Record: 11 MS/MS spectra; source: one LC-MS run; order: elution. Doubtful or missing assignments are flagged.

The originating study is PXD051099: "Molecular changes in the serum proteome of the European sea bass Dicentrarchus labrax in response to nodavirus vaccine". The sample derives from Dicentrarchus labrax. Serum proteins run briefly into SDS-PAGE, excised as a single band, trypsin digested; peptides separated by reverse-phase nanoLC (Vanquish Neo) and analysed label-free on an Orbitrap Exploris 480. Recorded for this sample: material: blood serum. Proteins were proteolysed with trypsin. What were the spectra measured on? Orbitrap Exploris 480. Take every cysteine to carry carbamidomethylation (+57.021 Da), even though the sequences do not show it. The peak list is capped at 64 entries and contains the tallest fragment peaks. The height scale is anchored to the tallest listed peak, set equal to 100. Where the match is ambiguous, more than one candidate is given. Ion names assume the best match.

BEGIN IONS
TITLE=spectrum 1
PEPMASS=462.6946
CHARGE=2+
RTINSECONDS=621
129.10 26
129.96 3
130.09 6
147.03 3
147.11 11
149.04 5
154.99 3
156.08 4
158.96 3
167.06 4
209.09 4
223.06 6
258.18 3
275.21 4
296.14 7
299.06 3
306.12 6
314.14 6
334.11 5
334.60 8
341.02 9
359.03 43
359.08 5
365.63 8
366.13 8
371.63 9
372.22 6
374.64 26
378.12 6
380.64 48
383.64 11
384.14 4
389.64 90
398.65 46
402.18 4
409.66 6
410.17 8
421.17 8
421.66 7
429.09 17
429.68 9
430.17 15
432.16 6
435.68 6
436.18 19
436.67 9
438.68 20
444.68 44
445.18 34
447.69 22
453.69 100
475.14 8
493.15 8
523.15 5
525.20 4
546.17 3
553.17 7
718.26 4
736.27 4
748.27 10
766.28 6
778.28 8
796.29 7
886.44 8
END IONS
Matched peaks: none made
Sequence: not identified

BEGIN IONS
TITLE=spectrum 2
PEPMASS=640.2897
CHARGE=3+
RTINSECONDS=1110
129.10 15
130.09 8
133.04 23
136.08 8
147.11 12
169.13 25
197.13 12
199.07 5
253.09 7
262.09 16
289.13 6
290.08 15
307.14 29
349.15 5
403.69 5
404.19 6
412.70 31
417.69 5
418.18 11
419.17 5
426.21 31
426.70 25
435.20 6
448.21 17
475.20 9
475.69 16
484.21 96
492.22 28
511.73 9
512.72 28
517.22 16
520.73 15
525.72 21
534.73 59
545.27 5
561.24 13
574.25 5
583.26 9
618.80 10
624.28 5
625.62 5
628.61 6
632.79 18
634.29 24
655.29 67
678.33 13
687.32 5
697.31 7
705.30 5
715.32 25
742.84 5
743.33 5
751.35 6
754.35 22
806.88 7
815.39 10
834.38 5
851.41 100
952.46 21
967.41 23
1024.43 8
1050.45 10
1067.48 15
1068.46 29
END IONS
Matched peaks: none made
Sequence: no peptide assigned

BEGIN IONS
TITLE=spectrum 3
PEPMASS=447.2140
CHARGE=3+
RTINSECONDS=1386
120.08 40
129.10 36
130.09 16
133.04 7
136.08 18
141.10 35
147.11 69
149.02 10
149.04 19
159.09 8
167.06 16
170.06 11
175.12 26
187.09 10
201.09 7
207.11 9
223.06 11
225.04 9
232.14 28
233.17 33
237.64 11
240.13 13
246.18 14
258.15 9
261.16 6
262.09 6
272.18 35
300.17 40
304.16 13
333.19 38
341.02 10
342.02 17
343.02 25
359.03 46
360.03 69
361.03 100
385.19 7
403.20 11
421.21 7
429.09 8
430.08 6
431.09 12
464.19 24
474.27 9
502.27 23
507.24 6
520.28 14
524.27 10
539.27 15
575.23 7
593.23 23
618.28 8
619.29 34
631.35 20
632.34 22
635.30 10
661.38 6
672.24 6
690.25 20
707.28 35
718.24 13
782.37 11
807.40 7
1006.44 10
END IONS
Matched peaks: 175.12 is y1 +R | 304.16 is y2 +E | 464.19 is y3 +C | 593.23 is y4 +E | 707.28 is y5 +N | 258.15 is b2 +EK | 421.21 is b3 +Y | 520.28 is b4 +V | 575.23 is y4-H2O | 690.25 is y5-NH3 | 240.13 is b2-H2O | 403.20 is b3-H2O | 502.27 is b4-H2O | 133.04 is Imm-C(cam) | 136.08 is Imm-Y
Sequence: EKYVINECER 99%

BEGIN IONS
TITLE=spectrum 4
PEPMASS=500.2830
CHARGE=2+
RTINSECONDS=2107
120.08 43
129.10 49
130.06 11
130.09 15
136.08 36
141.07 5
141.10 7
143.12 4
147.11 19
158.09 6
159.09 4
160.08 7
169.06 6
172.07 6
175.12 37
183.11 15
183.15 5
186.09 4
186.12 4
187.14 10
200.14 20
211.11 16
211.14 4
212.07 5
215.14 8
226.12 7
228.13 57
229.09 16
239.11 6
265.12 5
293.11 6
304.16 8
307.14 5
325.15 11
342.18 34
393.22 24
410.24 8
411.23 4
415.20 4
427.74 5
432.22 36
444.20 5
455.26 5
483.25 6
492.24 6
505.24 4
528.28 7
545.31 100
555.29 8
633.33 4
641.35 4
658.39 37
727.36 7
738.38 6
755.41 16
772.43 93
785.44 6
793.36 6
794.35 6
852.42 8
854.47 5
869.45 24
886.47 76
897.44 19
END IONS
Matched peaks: 175.12 is y1 +R | 304.16 is y2 +E | 432.22 is y3 +Q | 545.31 is y4 +L | 658.39 is y5 +I | 772.43 is y6 +N | 886.47 is y7 +N | 228.13 is b2 +IN | 342.18 is b3 +N | 455.26 is b4 +I | 158.09 is y1-NH3 | 415.20 is y3-NH3 | 528.28 is y4-NH3 | 641.35 is y5-NH3 | 755.41 is y6-NH3 | 869.45 is y7-NH3 | 211.11 is b2-NH3 | 325.15 is b3-NH3 | 200.14 is a2 | 229.09 is int NN
Sequence: INNILQER 99%

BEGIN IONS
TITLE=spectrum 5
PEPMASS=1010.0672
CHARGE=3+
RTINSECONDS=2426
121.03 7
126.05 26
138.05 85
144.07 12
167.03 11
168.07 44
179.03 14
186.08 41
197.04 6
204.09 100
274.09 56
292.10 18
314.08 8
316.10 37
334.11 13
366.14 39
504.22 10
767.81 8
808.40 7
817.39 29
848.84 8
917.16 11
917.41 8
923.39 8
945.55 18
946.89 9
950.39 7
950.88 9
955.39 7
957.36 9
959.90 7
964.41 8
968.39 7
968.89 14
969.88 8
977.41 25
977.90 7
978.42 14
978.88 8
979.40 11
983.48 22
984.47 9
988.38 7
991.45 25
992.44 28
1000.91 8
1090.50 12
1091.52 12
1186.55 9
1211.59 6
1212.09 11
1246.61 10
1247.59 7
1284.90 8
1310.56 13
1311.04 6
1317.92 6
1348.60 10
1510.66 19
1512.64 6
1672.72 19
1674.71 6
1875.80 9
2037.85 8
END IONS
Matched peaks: none made
Sequence: not identified

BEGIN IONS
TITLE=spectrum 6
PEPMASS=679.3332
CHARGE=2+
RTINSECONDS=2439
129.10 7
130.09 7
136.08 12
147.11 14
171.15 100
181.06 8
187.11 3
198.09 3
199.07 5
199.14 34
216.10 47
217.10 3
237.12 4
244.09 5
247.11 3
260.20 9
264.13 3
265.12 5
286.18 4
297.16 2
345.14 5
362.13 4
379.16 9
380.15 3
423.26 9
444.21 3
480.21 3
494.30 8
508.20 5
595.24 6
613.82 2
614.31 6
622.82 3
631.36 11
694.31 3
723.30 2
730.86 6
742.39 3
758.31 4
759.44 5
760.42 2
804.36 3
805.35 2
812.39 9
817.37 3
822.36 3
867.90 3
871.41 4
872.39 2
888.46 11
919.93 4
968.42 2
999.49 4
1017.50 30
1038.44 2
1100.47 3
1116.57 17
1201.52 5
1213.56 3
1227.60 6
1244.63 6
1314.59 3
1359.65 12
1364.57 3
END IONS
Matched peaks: none made
Sequence: no peptide assigned

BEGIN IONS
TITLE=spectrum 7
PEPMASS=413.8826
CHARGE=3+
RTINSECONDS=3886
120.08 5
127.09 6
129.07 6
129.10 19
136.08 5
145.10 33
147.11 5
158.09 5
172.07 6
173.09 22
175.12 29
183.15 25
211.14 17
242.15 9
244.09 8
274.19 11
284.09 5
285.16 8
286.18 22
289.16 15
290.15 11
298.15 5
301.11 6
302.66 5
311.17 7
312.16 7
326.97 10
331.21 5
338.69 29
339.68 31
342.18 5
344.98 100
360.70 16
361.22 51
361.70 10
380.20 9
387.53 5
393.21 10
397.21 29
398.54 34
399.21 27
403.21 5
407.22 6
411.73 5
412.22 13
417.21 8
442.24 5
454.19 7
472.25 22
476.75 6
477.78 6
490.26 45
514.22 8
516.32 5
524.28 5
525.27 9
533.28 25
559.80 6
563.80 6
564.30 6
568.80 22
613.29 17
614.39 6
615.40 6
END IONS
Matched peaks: none made
Sequence: no confident match

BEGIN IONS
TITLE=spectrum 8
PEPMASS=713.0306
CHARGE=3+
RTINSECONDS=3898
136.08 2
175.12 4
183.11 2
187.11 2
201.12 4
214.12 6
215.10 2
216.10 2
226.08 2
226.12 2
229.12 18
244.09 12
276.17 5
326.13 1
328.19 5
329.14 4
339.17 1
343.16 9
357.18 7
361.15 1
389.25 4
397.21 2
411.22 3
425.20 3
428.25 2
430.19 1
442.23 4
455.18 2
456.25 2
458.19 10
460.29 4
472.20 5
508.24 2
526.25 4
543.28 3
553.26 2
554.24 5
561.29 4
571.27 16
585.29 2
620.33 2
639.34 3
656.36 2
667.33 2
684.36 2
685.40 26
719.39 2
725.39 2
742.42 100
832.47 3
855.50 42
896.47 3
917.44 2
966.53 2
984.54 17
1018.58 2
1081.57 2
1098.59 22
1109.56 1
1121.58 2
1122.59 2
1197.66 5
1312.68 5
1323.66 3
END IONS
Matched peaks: 175.12 is y1 +R | 896.47 is y7 | 1121.58 is y9 +PQ | 561.29 is y9++ | 187.11 is b2 +VS | 917.44 is b8 | 229.12 is b4-H2O++ | 1122.59 is y9 13C
Sequence: VSCKVEVDVPQTCSFILR 55%; something else 45%
Probable second peptide in the scan: IDVNEIGPQALTR (2+), giving 276.17 is y2 | 328.19 is b3 | 389.25 is y3 | 442.23 is b4 | 460.29 is y4 | 571.27 is b5 | 684.36 is b6 | 685.40 is y6 | 742.42 is y7 | 855.50 is y8 | 984.54 is y9 | 1098.59 is y10 | 1197.66 is y11 | 1312.68 is y12

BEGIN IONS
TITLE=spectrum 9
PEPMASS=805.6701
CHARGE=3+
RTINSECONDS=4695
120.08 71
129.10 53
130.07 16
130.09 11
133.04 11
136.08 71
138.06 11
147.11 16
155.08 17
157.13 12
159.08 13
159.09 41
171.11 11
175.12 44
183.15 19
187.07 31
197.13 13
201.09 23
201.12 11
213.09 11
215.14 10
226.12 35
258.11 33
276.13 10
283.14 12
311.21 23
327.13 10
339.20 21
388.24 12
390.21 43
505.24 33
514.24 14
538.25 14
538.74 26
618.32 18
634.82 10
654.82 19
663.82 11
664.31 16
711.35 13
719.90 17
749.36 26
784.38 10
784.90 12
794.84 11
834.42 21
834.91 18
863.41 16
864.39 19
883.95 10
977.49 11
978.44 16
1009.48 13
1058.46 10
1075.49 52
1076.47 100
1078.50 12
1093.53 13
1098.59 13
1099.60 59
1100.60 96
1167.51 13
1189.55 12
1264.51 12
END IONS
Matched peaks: none made
Sequence: unknown

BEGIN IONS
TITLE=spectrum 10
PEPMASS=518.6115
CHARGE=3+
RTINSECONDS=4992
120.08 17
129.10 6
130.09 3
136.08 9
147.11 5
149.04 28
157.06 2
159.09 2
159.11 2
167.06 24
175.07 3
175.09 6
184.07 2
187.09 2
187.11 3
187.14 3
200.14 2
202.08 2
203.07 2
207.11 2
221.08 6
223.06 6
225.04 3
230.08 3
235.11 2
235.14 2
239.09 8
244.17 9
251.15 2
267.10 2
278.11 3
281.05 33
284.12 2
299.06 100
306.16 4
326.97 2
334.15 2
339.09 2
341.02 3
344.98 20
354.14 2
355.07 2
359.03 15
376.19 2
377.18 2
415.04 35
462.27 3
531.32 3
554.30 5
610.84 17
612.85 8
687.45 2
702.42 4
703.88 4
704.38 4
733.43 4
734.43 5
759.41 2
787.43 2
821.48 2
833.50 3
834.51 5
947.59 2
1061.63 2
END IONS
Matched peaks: 462.27 is y4 | 554.30 is y9++ | 610.84 is y10++ +I | 703.88 is y11++ +W | 334.15 is b2 +FW | 306.16 is a2 | 120.08 is Imm-F | 159.09 is Imm-W | 704.38 is y11++ 13C
Sequence: FWIFNLRDTSVR 65%; something else 35%

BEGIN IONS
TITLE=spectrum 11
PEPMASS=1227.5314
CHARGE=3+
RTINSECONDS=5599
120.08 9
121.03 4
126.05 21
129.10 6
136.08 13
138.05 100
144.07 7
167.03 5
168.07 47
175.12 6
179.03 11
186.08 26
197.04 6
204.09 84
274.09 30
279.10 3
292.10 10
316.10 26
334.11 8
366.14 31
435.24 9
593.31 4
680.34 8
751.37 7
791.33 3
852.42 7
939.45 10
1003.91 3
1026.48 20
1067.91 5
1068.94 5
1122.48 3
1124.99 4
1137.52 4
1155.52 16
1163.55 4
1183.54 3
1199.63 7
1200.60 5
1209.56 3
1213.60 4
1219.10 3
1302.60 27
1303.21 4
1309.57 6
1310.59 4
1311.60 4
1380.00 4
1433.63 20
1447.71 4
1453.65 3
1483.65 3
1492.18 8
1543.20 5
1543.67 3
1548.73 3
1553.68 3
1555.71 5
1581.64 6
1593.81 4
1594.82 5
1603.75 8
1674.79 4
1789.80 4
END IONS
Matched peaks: none made
Sequence: not identified